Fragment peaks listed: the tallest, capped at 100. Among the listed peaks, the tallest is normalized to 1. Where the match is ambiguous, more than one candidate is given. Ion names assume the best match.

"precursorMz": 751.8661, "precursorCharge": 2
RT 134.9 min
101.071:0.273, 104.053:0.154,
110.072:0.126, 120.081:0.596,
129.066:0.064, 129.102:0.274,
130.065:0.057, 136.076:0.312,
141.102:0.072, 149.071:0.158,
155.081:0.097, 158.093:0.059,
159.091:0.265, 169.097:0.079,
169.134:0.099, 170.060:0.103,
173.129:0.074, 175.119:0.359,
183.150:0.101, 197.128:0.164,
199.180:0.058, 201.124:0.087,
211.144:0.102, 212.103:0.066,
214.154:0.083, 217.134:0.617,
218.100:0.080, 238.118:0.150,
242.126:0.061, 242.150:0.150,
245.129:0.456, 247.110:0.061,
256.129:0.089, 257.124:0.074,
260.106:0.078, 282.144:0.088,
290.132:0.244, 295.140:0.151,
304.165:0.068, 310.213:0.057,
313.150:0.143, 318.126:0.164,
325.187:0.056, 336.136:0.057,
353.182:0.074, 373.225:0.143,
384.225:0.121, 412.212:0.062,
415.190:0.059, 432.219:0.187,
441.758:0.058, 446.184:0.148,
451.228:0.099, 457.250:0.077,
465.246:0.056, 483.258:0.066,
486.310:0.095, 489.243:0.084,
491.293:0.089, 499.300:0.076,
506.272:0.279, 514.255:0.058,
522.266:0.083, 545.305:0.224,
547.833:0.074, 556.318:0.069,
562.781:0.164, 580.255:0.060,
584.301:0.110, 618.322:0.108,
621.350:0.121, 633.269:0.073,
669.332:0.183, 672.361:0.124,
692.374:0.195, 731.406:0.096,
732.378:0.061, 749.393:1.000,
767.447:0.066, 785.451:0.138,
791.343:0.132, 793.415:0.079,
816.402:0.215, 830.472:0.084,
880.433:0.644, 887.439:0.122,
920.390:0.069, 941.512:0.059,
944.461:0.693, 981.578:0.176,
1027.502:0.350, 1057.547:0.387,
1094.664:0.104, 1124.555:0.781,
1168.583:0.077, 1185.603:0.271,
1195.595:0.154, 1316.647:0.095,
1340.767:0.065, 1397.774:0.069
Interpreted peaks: {"y1 +R": 175.119, "y4 +PFS": 506.272, "y5 +Y": 669.332, "y6 +F": 816.402, "y7 +A": 887.439, "y8 +G": 944.461, "y9 +L": 1057.547, "y10 +Q": 1185.603, "y11 +M": 1316.647, "b2 +WM": 318.126, "b3 +Q": 446.184, "y1-NH3": 158.093, "y4-NH3": 489.243, "y10-NH3": 1168.583, "y10-H2O 2+": 584.301, "a2": 290.132, "int LGA": 242.150, "immonium Q": 101.071, "immonium M": 104.053, "immonium F": 120.081, "immonium Y": 136.076, "immonium W": 159.091}
Top candidate: WMQLGAFYPFSR
Estimated confidence: near certain
Competing matches: -
Calculated monoisotopic mass: 1501.7176 Da
Precursor error: +0.0 ppm
Matched intensity: 32%
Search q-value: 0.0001
Measured neutral mass: 1501.718 Da
Order taken from the database: P9-S11

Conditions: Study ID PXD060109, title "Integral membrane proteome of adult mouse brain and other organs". This one is from Mus musculus. Peptides were generated by digestion with trypsin.